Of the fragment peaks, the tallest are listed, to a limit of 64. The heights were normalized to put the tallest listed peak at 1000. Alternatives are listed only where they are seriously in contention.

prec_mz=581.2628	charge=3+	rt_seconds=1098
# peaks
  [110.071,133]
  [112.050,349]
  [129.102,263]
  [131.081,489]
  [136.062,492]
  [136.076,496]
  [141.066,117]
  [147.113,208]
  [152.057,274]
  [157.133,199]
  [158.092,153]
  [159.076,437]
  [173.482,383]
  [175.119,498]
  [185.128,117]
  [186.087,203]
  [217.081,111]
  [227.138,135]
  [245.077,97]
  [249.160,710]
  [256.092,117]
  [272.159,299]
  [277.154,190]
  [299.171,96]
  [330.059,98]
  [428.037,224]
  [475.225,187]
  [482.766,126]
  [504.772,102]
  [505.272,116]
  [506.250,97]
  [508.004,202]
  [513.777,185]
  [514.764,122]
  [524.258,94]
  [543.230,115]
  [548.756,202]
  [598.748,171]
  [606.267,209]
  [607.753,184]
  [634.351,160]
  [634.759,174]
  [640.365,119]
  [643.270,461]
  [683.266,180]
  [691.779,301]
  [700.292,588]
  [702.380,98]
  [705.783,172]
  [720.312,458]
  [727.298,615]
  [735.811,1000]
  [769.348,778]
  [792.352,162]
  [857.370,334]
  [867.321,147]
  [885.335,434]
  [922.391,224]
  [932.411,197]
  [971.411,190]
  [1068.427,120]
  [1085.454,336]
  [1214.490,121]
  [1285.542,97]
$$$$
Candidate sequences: {"SAIANAENNHNMNADR": 0.99}
Formula: C67H108N26O27S | Calculated mass: 1740.7598 Da | Precursor error: +3.9 ppm | Bonds covered: 12 of 15 | Protein match: Large ribosomal subunit protein uL22 (rplV, T0D2Q6) | Precursor neutral mass: 1740.767 Da | Order not fixed by the main ion series: S1-A2, N13-D15
Assigned peaks:
y13²⁺: 735.811
y13-NH3²⁺: 727.298
y12²⁺: 700.292
y1: 175.119
a2: 131.081
y11²⁺: 643.270
y6: 720.312
b2: 159.076
y9: 1085.454
y7: 857.370
y12-NH3²⁺: 691.779
b3: 272.159
y5: 606.267
internal AN: 186.087
internal AI-CO: 157.133
y8: 971.411
y4: 475.225
y10²⁺: 607.753
y11-NH3²⁺: 634.759
y10-H2O²⁺: 598.748
y14²⁺: 792.352
y1-NH3: 158.092
imm(H): 110.071
y10: 1214.490
y9-NH3: 1068.427
internal AI: 185.128
b2-H2O: 141.066
y9²⁺: 543.230
y11: 1285.542
internal IAN: 299.171

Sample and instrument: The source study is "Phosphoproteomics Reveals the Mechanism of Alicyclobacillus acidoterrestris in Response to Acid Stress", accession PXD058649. The biological source of the sample is Alicyclobacillus acidoterrestris. Sample details: material: cells; medium: AAM medium. For digestion, trypsin was used. Measured on Q Exactive HF (HCD).